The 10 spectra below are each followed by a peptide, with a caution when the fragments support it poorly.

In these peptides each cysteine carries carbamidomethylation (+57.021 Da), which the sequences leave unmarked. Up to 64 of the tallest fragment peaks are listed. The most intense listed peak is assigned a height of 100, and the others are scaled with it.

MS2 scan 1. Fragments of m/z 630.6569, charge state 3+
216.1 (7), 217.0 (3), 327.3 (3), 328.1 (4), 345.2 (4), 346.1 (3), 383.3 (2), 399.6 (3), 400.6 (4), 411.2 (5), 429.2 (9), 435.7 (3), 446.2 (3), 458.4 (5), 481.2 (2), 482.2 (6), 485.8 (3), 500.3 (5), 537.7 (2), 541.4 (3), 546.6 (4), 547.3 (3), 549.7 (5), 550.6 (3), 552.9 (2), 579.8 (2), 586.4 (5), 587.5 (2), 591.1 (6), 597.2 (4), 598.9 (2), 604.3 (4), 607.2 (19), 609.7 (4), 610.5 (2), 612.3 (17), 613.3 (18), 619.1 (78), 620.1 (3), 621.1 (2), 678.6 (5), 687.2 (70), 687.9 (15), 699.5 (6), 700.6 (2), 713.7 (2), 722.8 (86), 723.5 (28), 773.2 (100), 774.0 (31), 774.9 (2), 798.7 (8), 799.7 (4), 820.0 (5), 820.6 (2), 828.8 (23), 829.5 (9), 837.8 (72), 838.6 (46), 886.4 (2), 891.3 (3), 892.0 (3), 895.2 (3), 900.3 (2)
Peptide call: TNETACN[Deamidated]QTAVIKPLTK
Est. probability: 85%
Other contenders: TNETACNQ[Deamidated]TAVIKPLTK, probability 10%
Too few site-determining ions to place the modification firmly.
Ions assigned (top candidate): y(4) 458.4, y(5) 586.4, y(6) 699.5, y(11)²⁺ 607.2, y(12)²⁺ 687.2, y(13)²⁺ 722.8, y(14)²⁺ 773.2, y(15)²⁺ 837.8, b(2) 216.1, b(3) 345.2, b(4) 446.2, b(3)-NH3 328.1, b(4)-NH3 429.2, y(5) 13C 587.5, y(6) 13C 700.6

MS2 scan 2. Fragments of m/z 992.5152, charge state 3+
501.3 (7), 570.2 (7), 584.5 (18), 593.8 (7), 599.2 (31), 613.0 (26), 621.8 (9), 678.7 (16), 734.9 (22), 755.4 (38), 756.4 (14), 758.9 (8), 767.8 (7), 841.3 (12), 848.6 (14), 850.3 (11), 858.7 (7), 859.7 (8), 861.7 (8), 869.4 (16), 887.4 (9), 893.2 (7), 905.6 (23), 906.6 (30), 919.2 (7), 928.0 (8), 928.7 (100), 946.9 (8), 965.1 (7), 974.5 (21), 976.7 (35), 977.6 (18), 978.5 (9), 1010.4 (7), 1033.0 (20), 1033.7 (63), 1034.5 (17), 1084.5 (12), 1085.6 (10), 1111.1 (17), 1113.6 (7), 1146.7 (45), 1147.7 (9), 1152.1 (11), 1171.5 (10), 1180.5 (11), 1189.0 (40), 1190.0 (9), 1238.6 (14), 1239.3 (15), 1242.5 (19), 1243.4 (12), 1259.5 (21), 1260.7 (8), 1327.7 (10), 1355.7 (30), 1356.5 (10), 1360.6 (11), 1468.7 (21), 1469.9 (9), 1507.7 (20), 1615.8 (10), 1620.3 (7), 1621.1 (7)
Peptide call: M[Oxidation]VVT[Dehydrated]AVGVNSQTGIIFTLLGAGGEEEEKK
Est. probability: 85%
Other contenders: anything else, probability 15%
Ions assigned: y(7) 848.6, y(8) 905.6, y(9) 976.7, y(10) 1033.7, y(11) 1146.7, y(12) 1259.5, y(13) 1360.6, y(14) 1507.7, y(18)²⁺ 946.9, y(19)²⁺ 1010.4, y(21)²⁺ 1111.1, y(23)²⁺ 1189.0, y(24)²⁺ 1238.6, b(6) 599.2, b(8) 755.4, b(9) 869.4, b(11) 1084.5, b(13) 1242.5, b(14) 1355.7, b(14)²⁺ 678.7, b(15) 1468.7, b(15)²⁺ 734.9, b(16) 1615.8, b(18)-H2O²⁺ 906.6, a(9) 841.3, b(8) 13C 756.4, y(9) 13C 977.6, y(10) 13C 1034.5, b(11) 13C 1085.6, y(11) 13C 1147.7, b(13) 13C 1243.4, y(12) 13C 1260.7, b(14) 13C 1356.5, b(15) 13C 1469.9

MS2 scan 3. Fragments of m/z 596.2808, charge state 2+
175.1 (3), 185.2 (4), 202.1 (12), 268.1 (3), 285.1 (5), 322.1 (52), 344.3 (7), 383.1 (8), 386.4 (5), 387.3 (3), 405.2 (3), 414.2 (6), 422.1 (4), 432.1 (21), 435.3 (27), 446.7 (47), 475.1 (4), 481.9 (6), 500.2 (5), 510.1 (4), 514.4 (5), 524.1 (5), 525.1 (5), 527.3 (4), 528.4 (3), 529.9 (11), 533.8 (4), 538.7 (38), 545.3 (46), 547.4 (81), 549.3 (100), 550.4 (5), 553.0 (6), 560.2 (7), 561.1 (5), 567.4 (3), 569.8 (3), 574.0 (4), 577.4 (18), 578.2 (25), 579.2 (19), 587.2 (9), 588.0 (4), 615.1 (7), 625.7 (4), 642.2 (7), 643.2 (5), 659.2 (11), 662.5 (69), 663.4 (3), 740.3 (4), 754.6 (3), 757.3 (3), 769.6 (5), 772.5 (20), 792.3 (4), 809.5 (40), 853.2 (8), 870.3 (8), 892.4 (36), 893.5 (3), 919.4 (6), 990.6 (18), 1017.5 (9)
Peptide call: SNT[Phospho]FLNIFR
Est. probability: 99%
Ions assigned: y(1) 175.1, y(2) 322.1, y(3) 435.3, y(4) 549.3, y(5) 662.5, y(6) 809.5, y(7) 990.6, b(2) 202.1, b(3) 383.1, b(6) 757.3, b(7) 870.3, b(8) 1017.5, y(7)-H3PO4 892.4, y(7)-H3PO4²⁺ 446.7, b(2)-NH3 185.2, b(3)-H3PO4 285.1, b(4)-H3PO4 432.1, b(5)-H3PO4 545.3, b(6)-H3PO4 659.2, b(6)-NH3 740.3, b(7)-H3PO4 772.5, b(8)-H3PO4 919.4, precursor-H3PO4²⁺ 547.4, precursor-H2O²⁺ 587.2, y(4) 13C 550.4, y(5) 13C 663.4, y(7)-H3PO4 13C 893.5

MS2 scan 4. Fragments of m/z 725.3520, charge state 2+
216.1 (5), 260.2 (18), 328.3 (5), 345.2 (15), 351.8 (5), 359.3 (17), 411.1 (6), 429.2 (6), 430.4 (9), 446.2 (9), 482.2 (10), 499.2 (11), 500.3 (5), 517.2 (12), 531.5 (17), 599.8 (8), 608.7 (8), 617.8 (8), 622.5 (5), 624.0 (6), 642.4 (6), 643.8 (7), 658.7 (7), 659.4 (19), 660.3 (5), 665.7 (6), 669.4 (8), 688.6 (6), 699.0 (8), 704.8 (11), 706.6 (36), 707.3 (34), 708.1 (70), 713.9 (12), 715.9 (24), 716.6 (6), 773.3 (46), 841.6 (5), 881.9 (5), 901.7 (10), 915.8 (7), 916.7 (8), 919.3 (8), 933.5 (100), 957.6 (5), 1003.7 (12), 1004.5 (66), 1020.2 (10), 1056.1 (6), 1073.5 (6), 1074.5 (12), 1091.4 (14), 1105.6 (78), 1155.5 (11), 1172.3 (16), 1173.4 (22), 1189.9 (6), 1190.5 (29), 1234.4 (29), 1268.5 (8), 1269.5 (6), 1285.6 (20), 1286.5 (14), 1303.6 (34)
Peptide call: TNETACNQTAVIK
Est. probability: 99%
Ions assigned: y(2) 260.2, y(3) 359.3, y(4) 430.4, y(5) 531.5, y(6) 659.4, y(8) 933.5, y(9) 1004.5, y(10) 1105.6, y(11)²⁺ 617.8, b(2) 216.1, b(3) 345.2, b(4) 446.2, b(5) 517.2, b(8) 919.3, b(10) 1091.4, b(11) 1190.5, b(12) 1303.6, y(6)-NH3 642.4, b(3)-NH3 328.3, b(4)-NH3 429.2, b(5)-H2O 499.2, b(10)-H2O 1073.5, b(10)-NH3 1074.5, b(11)-NH3 1173.4, b(12)-H2O 1285.6, y(7) or b(7)-H2O 773.3, b(12)-H2O 13C 1286.5

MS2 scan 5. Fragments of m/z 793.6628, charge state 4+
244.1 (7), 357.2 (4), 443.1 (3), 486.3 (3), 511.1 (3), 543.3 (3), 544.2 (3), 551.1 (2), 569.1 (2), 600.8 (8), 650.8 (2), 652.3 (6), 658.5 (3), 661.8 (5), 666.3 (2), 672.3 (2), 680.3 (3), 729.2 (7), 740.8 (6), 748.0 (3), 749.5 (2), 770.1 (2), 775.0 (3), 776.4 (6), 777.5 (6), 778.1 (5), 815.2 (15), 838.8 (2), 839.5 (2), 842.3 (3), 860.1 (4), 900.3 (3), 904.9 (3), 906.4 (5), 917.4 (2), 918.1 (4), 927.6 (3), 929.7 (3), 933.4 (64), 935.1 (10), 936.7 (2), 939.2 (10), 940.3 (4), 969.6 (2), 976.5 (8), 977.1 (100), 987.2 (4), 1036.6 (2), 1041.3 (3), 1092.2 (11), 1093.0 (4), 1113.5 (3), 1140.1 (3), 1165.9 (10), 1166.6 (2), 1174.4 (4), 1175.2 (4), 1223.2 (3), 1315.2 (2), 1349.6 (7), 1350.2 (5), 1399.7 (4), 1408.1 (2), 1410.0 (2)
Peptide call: GPPVATT[Phospho]PPLPPHLSAEETPLFLADSVIPK
Est. probability: 45%
Other contenders: GPPVATTPPLPPHLS[Phospho]AEETPLFLADSVIPK, probability 20%; GPPVAT[Phospho]TPPLPPHLSAEETPLFLADSVIPK, probability 15%; anything else, probability 20%
Too few site-determining ions to place the modification firmly.
Ions assigned (top candidate): y(2) 244.1, y(3) 357.2, y(5) 543.3, y(6) 658.5, y(15)²⁺ 815.2, b(21)²⁺ 1092.2, b(22)²⁺ 1165.9, b(25)²⁺ 1315.2, b(28)³⁺ 977.1, y(26)-H2O³⁺ 935.1

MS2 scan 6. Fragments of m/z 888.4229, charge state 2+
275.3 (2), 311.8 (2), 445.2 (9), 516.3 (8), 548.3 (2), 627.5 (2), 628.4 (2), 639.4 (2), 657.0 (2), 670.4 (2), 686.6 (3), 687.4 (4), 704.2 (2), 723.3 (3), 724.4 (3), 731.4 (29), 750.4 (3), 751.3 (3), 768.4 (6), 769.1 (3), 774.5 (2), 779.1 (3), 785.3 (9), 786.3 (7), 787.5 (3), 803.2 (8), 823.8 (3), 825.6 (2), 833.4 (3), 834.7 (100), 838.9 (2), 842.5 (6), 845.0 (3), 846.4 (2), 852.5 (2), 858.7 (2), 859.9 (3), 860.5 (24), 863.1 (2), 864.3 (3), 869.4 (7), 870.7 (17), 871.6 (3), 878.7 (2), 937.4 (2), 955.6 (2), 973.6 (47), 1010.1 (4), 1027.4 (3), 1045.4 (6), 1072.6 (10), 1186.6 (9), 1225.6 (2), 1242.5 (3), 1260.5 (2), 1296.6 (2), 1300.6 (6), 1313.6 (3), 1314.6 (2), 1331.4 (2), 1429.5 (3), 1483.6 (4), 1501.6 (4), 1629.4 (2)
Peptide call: SN[Deamidated]GSENNVLESQAGIQK
Est. probability: 95%
Ions assigned: y(2) 275.3, y(4) 445.2, y(5) 516.3, y(7) 731.4, y(8) 860.5, y(9) 973.6, y(10) 1072.6, y(11) 1186.6, y(12) 1300.6, y(16)²⁺ 845.0, b(7) 704.2, b(8) 803.2, b(10) 1045.4, b(12) 1260.5, b(13) 1331.4, b(15) 1501.6, y(8)-H2O 842.5, b(8)-H2O 785.3, b(10)-H2O 1027.4, b(12)-H2O 1242.5, b(13)-H2O 1313.6, b(15)-H2O 1483.6

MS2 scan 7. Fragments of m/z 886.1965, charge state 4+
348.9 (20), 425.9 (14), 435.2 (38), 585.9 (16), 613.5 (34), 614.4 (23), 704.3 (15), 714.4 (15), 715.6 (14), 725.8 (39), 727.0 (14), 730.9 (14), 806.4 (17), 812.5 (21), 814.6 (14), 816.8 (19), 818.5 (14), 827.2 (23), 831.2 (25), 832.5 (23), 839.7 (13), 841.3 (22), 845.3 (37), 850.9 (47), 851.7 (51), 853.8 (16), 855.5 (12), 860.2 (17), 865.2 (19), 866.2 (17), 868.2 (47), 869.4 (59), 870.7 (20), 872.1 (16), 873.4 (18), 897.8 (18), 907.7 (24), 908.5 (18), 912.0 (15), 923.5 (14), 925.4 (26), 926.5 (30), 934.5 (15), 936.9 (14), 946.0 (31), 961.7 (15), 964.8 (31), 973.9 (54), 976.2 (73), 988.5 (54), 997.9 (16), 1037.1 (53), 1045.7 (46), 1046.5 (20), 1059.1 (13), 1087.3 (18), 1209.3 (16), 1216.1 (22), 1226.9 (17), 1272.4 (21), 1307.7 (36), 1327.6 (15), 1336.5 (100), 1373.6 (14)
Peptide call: SLM[Oxidation]DQLQGVVTNFGSGIPDFHAVLAGPGTPGN[Deamidated]GLR picked at isotope +2
Est. probability: 80%
Other contenders: SLM[Oxidation]DQLQGVVTN[Deamidated]FGSGIPDFHAVLAGPGTPGNGLR picked at isotope +2, probability 10%
Ions assigned (top candidate): y(9) 869.4, y(10) 926.5, y(20)²⁺ 973.9, y(26)³⁺ 851.7, b(6) 704.3, b(7) 832.5, b(24)²⁺ 1272.4, b(25)²⁺ 1307.7, b(26)²⁺ 1336.5, b(17)-H2O²⁺ 873.4, b(9) or b(19)²⁺ 988.5

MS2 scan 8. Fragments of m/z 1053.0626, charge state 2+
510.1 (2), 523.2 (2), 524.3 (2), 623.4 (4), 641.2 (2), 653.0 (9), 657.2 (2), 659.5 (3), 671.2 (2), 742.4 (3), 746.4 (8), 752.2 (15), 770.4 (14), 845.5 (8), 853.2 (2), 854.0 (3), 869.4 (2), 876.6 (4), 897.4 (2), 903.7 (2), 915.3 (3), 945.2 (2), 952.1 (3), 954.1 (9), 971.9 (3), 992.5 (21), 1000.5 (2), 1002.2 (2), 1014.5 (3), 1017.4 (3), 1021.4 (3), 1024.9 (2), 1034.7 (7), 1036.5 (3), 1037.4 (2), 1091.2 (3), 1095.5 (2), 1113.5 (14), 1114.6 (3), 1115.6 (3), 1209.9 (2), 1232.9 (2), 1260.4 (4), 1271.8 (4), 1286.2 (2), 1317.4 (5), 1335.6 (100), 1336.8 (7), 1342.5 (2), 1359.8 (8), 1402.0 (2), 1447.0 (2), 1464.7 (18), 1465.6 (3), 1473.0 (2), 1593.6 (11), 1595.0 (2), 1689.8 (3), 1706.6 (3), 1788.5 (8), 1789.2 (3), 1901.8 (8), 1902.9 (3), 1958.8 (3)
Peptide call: VVTVLEEPFVM[Oxidation]VSENVLGK
Est. probability: 99%
Ions assigned: y(7) 746.4, y(8) 845.5, y(9) 992.5, y(12) 1335.6, y(13) 1464.7, y(14) 1593.6, y(15)²⁺ 854.0, y(16)²⁺ 903.7, y(17)²⁺ 954.1, b(7) 770.4, b(9) 1014.5, b(10) 1113.5, b(12) 1359.8, b(17) 1901.8, b(6)-H2O 623.4, b(10)-H2O 1095.5, a(7) 742.4, b(10) 13C 1114.6, y(12) 13C 1336.8, y(13) 13C 1465.6, b(17) 13C 1902.9

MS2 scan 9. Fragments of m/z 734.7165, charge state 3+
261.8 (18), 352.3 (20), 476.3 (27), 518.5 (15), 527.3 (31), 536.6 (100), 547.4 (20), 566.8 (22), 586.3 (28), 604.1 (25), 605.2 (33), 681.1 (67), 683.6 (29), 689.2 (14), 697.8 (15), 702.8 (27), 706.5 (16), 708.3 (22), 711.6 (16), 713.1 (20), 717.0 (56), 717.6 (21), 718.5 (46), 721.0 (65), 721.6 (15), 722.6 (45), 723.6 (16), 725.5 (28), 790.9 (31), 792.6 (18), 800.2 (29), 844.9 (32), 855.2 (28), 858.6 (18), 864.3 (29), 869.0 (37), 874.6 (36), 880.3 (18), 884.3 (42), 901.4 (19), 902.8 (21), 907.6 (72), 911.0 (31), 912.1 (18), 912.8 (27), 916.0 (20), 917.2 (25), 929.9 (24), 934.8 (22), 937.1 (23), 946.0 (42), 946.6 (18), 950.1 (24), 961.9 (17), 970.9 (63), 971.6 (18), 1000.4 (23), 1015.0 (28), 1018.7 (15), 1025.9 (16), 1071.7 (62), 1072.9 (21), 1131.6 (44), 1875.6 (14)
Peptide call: N[Deamidated]THITTTTFIPEQIQTLSR
Est. probability: 80%
Other contenders: anything else, probability 20%
Ions assigned: y(4) 476.3, y(9) 1071.7, y(9)²⁺ 536.6, y(12)²⁺ 717.0, y(15)²⁺ 869.0, b(9) 1018.7, b(10) 1131.6, b(14)²⁺ 800.2, b(15)²⁺ 864.3, b(17)²⁺ 970.9, b(18)²⁺ 1015.0, y(5)-H2O 586.3, y(16)-H2O²⁺ 916.0, b(9)-H2O 1000.4, b(14)-H2O²⁺ 790.9, b(15)-H2O²⁺ 855.2, b(17)-H2O²⁺ 961.9, y(9) 13C 1072.9

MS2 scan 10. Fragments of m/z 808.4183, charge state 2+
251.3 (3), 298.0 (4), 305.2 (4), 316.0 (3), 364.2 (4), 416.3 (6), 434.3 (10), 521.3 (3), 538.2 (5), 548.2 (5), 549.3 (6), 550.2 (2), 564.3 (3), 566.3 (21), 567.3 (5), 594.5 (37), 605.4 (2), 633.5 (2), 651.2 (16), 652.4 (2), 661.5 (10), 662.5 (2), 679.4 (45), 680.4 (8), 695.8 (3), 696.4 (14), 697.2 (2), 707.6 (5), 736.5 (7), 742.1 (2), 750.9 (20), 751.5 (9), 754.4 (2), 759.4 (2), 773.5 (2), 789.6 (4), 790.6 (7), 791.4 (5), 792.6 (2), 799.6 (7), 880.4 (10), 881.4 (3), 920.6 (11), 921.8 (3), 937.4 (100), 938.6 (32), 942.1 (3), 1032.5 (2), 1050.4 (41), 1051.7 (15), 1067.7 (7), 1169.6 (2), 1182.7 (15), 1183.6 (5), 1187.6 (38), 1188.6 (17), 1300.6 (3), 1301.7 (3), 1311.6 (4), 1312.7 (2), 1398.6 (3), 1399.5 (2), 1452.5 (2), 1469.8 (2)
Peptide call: DSIIHIGAIFDESAK
Est. probability: 99%
Ions assigned: y(3) 305.2, y(4) 434.3, y(5) 549.3, y(6) 696.4, y(8) 880.4, y(9) 937.4, y(10) 1050.4, y(11) 1187.6, y(11)²⁺ 594.5, y(12) 1300.6, y(12)²⁺ 651.2, y(13)²⁺ 707.6, y(14)²⁺ 750.9, b(3) 316.0, b(5) 566.3, b(6) 679.4, b(7) 736.5, b(9) 920.6, b(10) 1067.7, b(11) 1182.7, b(12) 1311.6, b(13) 1398.6, b(14) 1469.8, y(4)-H2O 416.3, y(10)-H2O 1032.5, y(11)-H2O 1169.6, b(3)-H2O 298.0, b(5)-H2O 548.2, b(6)-H2O 661.5, b(8)-H2O 789.6, a(5) 538.2, precursor-H2O²⁺ 799.6, y(5) 13C 550.2, b(5) 13C 567.3, b(6)-H2O 13C 662.5, b(6) 13C 680.4, y(6) 13C 697.2, y(8) 13C 881.4, b(9) 13C 921.8, y(9) 13C 938.6, b(11) 13C 1183.6, y(11) 13C 1188.6, b(12) 13C 1312.7, b(13) 13C 1399.5

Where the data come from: Biological source: Mus musculus. The protease here was trypsin. Fragmentation: CID; instrument: LTQ Orbitrap. MS2 resolution: low (0.5 m/z tolerance).